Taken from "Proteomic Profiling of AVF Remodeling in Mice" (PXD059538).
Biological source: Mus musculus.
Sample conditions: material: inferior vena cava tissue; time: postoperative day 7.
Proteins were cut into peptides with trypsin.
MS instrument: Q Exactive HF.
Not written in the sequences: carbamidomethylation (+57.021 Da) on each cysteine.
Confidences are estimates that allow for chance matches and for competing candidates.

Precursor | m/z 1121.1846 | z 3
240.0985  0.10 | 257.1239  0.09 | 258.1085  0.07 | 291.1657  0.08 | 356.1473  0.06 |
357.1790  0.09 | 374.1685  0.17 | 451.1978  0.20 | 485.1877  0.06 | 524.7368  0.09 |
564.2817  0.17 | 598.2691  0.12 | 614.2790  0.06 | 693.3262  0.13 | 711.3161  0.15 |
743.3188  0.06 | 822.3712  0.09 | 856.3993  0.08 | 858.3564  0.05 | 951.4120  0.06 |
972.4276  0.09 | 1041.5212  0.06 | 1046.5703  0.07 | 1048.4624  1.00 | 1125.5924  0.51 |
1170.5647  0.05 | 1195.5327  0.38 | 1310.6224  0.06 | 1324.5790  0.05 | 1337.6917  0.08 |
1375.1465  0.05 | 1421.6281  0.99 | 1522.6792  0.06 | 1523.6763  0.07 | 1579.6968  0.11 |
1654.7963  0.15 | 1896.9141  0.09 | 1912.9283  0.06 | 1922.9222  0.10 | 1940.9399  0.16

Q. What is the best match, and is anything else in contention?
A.
1. VEQQEEILRPDTTDQGTPEFPEEELCSGK	confident

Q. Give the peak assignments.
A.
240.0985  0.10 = int(EQ-H2O) | 257.1239  0.09 = int(QQ) | 258.1085  0.07 = int(EQ) | 291.1657  0.08 = y3+ | 356.1473  0.06 = int(PEE) |
357.1790  0.09 = b3+ | 374.1685  0.17 = ? | 451.1978  0.20 = y4+ | 485.1877  0.06 = int(PEEE) | 524.7368  0.09 = y9++ |
564.2817  0.17 = y5+ | 598.2691  0.12 = y10++ | 614.2790  0.06 = b5+ | 693.3262  0.13 = y6+ | 711.3161  0.15 = y12++ |
743.3188  0.06 = b6+ | 822.3712  0.09 = y7+ | 856.3993  0.08 = b7+ | 858.3564  0.05 = ? | 951.4120  0.06 = y8+ |
972.4276  0.09 = ? | 1041.5212  0.06 = ? | 1046.5703  0.07 = ? | 1048.4624  1.00 = y9+ | 1125.5924  0.51 = b9+ |
1170.5647  0.05 = ? | 1195.5327  0.38 = y10+ | 1310.6224  0.06 = ? | 1324.5790  0.05 = y11+ | 1337.6917  0.08 = ? |
1375.1465  0.05 = ? | 1421.6281  0.99 = y12+ | 1522.6792  0.06 = y13+ | 1523.6763  0.07 = y13+ M+1 | 1579.6968  0.11 = y14+ |
1654.7963  0.15 = b14+ | 1896.9141  0.09 = ? | 1912.9283  0.06 = a17+ | 1922.9222  0.10 = b17-H2O+ | 1940.9399  0.16 = b17+

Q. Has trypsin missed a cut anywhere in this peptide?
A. No site was missed.

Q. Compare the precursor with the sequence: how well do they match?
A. The theoretical m/z is 1121.1841, which gives an error of +0.5 ppm.